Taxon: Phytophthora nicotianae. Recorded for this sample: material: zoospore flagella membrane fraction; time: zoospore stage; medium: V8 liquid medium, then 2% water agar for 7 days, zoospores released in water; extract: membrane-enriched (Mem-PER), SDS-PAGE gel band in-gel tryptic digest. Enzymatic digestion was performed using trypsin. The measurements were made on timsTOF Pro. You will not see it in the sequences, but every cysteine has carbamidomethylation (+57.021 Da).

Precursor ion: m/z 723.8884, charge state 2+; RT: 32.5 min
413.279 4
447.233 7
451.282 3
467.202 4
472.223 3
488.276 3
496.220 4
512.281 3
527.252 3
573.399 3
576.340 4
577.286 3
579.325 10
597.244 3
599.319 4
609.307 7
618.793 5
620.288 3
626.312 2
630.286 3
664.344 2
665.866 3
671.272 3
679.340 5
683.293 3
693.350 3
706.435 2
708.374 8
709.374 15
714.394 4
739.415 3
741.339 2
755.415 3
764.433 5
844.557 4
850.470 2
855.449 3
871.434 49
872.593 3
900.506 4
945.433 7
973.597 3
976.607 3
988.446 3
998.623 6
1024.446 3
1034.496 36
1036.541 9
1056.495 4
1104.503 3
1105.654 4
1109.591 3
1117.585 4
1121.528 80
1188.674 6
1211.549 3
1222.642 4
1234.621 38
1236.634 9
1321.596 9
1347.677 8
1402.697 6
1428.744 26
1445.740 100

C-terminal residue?
It is arginine (R).

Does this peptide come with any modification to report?
None.

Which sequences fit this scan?
#1 VLLSYYEQLYR (prob. 99%)

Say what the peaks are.
579.325 (y4), 708.374 (y5 +E), 871.434 (y6 +Y), 1034.496 (y7 +Y), 1121.528 (y8 +S), 1234.621 (y9 +L), 1347.677 (y10 +L), 413.279 (b4), 576.340 (b5 +Y), 739.415 (b6 +Y), 1109.591 (b9 +EQL), 1104.503 (y8-NH3), 609.307 (y9-NH3^2+), 527.252 (int. LSYY)